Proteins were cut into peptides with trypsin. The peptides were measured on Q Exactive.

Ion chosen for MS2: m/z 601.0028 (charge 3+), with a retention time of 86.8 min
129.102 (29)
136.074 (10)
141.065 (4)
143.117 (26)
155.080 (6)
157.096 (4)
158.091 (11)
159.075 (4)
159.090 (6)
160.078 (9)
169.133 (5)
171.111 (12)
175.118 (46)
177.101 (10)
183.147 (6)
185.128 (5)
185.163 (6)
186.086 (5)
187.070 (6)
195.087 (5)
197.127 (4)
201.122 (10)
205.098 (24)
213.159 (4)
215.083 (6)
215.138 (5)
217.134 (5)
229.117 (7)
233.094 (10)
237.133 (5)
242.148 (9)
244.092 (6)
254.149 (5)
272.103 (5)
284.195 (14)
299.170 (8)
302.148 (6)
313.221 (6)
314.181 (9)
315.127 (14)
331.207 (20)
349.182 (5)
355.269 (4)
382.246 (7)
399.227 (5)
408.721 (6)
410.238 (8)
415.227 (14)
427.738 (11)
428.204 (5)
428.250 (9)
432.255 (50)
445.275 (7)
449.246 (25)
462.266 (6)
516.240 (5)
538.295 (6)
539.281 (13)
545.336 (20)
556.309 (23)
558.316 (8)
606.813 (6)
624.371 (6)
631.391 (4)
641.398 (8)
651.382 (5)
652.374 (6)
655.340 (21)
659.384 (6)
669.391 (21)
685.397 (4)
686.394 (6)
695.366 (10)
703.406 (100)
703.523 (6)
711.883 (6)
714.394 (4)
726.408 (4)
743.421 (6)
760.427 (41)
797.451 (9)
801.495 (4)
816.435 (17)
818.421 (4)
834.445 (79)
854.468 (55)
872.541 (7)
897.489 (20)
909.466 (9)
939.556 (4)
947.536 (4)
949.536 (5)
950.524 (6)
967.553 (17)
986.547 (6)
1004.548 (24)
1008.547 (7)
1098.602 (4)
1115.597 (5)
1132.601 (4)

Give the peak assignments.
129.102 (GV-28 internal); 141.065 (TG-18 internal); 143.117 (GI-28 internal); 157.096 (GV internal); 158.091 (y1-17); 159.075 (TG internal); 171.111 (GI internal); 175.118 (y1); 185.128 (LA internal); 186.086 (QG internal); 187.070 (AD internal); 197.127 (IT-18 internal); 205.098 (MT-28 internal); 215.083 (MT-18 internal); 215.138 (IT internal); 233.094 (MT internal); 242.148 (QI internal); 244.092 (DQ internal); 299.170 (IQG internal); 313.221 (b3); 314.181 (y3-17); 315.127 (ADQ internal); 331.207 (y3); 399.227 (b7^2); 408.721 (y8-18^2); 410.238 (b4-18); 415.227 (y4-17); 427.738 (b8^2); 428.250 (b4); 432.255 (y4); 538.295 (b5-18); 539.281 (b5-17); 545.336 (y5); 556.309 (b5); 641.398 (a6); 651.382 (b6-18); 669.391 (b6); 685.397 (y7-18); 703.406 (y7); 797.451 (b7); 816.435 (y8-18); 834.445 (y8); 854.468 (b8); 939.556 (a9); 947.536 (y9); 949.536 (b9-18); 950.524 (b9-17); 967.553 (b9); 986.547 (y10-18); 1004.548 (y10); 1098.602 (b10); 1132.601 (y11)

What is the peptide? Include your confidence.
* KLADQIQGIMTGITGVR (prob. 99%)

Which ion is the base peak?
For m/z 703.406, the assignment is y7: the last 7 residues (TGITGVR), charge 1+.

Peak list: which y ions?
y1, y3, y4, y5, y7, y8, y9, y10 and y11.